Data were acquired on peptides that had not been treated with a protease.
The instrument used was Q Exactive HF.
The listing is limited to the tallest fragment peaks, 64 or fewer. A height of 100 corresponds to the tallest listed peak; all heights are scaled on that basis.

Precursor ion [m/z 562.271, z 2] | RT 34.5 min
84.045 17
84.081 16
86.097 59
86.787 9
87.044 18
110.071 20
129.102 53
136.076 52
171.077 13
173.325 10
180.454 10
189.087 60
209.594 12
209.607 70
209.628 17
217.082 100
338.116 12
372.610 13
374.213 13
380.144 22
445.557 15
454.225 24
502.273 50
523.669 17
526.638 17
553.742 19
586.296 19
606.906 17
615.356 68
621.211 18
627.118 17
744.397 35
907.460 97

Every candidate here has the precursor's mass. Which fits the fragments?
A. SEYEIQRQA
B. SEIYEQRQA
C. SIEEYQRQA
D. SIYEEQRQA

A, sequence SEYEIQRQA. The b and y ion matches total 7 for A, 4 for B, 2 for C and 2 for D.

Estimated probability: 99%
Peak identities:
immonium E-H2O	84.05
immonium L/I	86.10
immonium Y	136.08
a2	189.09
b2	217.08
y3	374.21
b3	380.14
y4	502.27
y5	615.36
y6	744.40
y7	907.46